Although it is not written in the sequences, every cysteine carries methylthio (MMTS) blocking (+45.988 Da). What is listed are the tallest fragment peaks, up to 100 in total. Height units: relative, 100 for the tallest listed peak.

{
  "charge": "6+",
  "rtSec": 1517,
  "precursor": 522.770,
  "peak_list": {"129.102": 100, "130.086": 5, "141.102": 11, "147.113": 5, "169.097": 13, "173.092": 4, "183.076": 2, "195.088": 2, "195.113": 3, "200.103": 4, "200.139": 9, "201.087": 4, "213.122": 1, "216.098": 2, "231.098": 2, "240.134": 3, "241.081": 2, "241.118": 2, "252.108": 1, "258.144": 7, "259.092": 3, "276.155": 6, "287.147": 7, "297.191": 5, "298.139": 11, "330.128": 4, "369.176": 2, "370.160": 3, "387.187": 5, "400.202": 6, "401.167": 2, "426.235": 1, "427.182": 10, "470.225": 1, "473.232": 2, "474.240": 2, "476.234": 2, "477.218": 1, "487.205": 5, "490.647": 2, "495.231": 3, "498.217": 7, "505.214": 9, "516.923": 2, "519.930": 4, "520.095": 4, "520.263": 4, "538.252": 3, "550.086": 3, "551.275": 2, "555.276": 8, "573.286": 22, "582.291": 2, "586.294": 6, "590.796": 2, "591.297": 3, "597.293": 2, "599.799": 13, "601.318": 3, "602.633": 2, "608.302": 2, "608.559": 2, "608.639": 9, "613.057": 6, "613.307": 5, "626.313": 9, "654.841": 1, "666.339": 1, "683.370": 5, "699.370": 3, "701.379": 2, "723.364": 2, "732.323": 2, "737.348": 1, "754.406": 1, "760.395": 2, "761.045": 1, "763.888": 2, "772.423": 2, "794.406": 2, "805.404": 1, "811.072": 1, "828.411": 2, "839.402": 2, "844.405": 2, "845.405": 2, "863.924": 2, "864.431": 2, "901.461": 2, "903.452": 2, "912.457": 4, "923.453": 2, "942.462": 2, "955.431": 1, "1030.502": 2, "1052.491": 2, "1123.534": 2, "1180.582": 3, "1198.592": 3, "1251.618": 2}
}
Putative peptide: KEEPAKPAEEAKPAEEAKPAEEAKPAEEK
How sure: 0.99
Modifications: none
Bond coverage: 22 of 28
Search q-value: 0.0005
Order taken from the database: K1-E2, P4-A5, P7-A8, E9-A11, A26-E27
Annotation: 147.113 y1 | 276.155 y2 | 476.234 y4 | 573.286 y5 | 287.147 y5++ | 701.379 y6 | 772.423 y7 | 901.461 y8 | 1030.502 y9 | 551.275 y10++ | 1198.592 y11 | 599.799 y11++ | 400.202 y11+++ | 699.370 y13++ | 763.888 y14++ | 828.411 y15++ | 863.924 y16++ | 912.457 y17++ | 608.639 y17+++ | 761.045 y21+++ | 258.144 b2 | 387.187 b3 | 555.276 b5 | 683.370 b6 | 426.235 b8++ | 1180.582 b11 | 590.796 b11++ | 654.841 b12++ | 903.452 b17++ | 602.633 b17+++ | 811.072 b23+++ | 129.102 y1-H2O | 130.086 y1-NH3 | 754.406 y7-H2O | 240.134 b2-H2O | 241.118 b2-NH3 | 369.176 b3-H2O | 370.160 b3-NH3 | 538.252 b5-NH3 | 666.339 b6-NH3 | 794.406 b15-H2O++ | 519.930 precursor-NH3^6 | 297.191 int(PAK) | 298.139 int(EPA) | 330.128 int(AEE) | 401.167 int(AEEA) | 427.182 int(EEPA) | 498.217 int(PAEEA) | 626.313 int(PAEEAK) | 520.095 precursor-NH3^6 isotope | 520.263 precursor-NH3^6 2nd isotope | 864.431 y16++ isotope

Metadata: The sample is from Marchantia polymorpha. Digestion enzyme: trypsin. Spectra were recorded on Orbitrap Exploris 480 using HCD fragmentation.